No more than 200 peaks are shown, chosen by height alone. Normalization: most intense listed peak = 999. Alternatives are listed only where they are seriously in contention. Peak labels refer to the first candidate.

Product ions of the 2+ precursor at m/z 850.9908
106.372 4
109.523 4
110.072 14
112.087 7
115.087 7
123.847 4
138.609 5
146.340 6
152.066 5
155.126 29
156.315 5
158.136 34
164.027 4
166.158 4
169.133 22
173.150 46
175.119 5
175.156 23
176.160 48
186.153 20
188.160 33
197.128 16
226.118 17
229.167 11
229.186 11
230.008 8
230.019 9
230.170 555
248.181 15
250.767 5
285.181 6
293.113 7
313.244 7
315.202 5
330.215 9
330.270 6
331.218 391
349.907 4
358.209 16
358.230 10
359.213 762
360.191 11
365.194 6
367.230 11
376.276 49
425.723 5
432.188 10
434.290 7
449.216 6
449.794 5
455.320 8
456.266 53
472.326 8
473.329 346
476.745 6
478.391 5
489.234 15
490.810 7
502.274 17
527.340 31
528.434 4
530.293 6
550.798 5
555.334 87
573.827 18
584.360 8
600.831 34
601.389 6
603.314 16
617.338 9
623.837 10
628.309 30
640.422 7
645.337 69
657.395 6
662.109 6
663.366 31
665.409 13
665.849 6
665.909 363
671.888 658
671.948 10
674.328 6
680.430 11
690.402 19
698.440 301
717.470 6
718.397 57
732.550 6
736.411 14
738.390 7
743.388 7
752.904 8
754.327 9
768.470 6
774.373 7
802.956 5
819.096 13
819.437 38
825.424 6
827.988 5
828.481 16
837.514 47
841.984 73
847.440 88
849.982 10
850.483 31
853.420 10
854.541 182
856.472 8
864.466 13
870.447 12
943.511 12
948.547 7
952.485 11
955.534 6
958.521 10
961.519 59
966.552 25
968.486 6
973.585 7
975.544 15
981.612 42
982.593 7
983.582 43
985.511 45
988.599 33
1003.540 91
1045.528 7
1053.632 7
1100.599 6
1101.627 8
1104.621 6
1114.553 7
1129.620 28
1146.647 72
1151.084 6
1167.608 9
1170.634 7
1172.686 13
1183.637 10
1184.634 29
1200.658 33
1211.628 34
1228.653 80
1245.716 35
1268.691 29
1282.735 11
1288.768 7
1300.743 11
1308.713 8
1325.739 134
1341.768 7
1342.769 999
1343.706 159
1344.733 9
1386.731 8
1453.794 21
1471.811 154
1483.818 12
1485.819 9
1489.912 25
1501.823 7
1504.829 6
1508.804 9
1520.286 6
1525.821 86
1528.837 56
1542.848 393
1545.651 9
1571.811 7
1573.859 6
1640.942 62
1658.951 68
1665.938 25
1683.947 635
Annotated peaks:
imm R-NH3: 112.087
int PV-CO: 169.133
int PV: 197.128
int PQ: 226.118
whole tag: 230.170
int YE: 293.113
a1: 331.218
b1: 359.213
int PVY: 360.191
y1: 376.276
int YER: 449.216
y2-H2O: 455.320
b2: 456.266
y2: 473.329
int PVYE: 489.234
b6++: 502.274
a3: 527.340
b7++: 550.798
b3: 555.334
y7++: 573.827
y3-NH3: 584.360
y3: 601.389
int PVYER: 645.337
y9++: 671.888
y4-H2O: 680.430
a4: 690.402
y4: 698.440
b4: 718.397
y5-NH3: 837.514
prec-H2O++: 841.984
b5: 847.440
y5: 854.541
y6-NH3: 966.552
a6: 975.544
y6: 983.582
b6: 1003.540
b7: 1100.599
y7-NH3: 1129.620
y7: 1146.647
a8: 1200.658
b8-NH3: 1211.628
b8: 1228.653
y8: 1245.716
y9-NH3: 1325.739
y9: 1342.769
Best hit: (tmt)-EPVYERPQPK(tmt) (high, 99%)
Modifications: a TMT 6/10/11-plex tag on the N-terminus and a TMT 6/10/11-plex tag on K10; Formula: C72[13C]8H127N17[15N]2O21; Calculated mass: 1699.9663 Da; Precursor mass error: +0.4 ppm; Bonds covered: 9 of 9; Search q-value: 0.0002; Precursor neutral mass: 1699.967 Da

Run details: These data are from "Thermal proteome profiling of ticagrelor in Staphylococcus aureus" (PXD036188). Species: Staphylococcus aureus. Cells or lysate treated with ticagrelor doses, heated across a temperature range; soluble protein collected, processed by modified SP3, trypsin-digested, TMT-labelled, analysed by shotgun LC-MS/MS on a Q Exactive Orbitrap. Experimental condition: tmt mix: ticagrelor doses and temperatures (2D thermal proteome profiling). Protease for the digest: trypsin. Which instrument? Q Exactive.